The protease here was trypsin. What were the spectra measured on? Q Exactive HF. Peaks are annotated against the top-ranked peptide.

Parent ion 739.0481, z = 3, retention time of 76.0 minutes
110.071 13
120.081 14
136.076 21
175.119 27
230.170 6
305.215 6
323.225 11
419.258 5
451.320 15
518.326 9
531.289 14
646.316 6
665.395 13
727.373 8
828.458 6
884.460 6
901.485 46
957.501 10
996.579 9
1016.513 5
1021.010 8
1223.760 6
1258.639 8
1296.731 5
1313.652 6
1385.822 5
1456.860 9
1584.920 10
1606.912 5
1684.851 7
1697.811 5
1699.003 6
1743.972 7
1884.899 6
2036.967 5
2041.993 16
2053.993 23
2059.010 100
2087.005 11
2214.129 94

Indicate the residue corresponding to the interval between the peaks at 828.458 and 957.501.
gap=129.043; residue=glutamate (E); residue mass=129.043

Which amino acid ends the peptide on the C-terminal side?
Residue: arginine (R).

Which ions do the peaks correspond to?
901.485 y7
175.119 y1
136.076 Imm-Y
531.289 y4
120.081 Imm-F
665.395 b3
957.501 b5
518.326 b2
1258.639 y10
1021.010 b14++
1684.851 b11
828.458 b4
305.215 cleaved tag
646.316 y5
884.460 y7-NH3
1016.513 y8
419.258 b1
1697.811 y13

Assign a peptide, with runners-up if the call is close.
[TMTpro]-NVFYELEDVRDIQDR
Probability: 0.99
Competing matches: none

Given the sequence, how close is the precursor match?
Referenced to the computed m/z of 739.0487, the error is -0.8 ppm.

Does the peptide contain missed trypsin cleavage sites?
1 found, after R10.

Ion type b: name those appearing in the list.
b1, b2, b3, b4, b5, b11 and b14.

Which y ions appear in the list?
y1, y4, y5, y7, y8, y10 and y13.